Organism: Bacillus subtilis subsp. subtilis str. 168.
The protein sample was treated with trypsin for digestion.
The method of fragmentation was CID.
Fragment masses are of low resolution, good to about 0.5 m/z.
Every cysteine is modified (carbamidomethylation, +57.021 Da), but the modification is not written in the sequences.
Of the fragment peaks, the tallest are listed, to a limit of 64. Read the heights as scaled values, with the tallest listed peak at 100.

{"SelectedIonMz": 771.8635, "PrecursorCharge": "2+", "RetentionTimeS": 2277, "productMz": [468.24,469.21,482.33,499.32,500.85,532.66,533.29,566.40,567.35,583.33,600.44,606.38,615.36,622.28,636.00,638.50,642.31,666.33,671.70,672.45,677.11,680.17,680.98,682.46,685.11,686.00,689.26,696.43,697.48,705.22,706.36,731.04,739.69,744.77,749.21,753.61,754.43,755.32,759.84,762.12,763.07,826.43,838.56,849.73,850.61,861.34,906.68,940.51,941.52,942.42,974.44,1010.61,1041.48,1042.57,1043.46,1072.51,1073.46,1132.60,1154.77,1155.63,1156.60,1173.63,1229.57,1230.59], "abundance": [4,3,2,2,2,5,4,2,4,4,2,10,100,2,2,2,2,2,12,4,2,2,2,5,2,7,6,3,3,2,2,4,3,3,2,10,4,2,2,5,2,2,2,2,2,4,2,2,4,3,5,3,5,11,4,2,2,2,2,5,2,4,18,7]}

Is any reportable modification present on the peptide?
Yes. To report: oxidation on M13.

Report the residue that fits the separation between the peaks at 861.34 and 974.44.
The residue matching the gap of 113.10 is leucine or isoleucine (L/I), residue mass 113.08.

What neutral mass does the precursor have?
Neutral mass: 1541.712 Da; formula: (m/z − 1.00728) × 2.

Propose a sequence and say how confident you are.
EALPGTIRGDYGM[Oxidation]F - high

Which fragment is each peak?
b5 468.24
y4 533.29
y11-H2O++ 606.38
y11++ 615.36
y12++ 671.70
b7 682.46
y6 705.22
b8 838.56
y7 861.34
y8 974.44
b10 1010.61
y10 1132.60
b11-H2O 1155.63
b11 1173.63
y11 1229.57
b12 1230.59

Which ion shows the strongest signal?
m/z 615.36 is identified as y11++, representing the last 11 residues (PGTIRGDYGMF), charge 2+.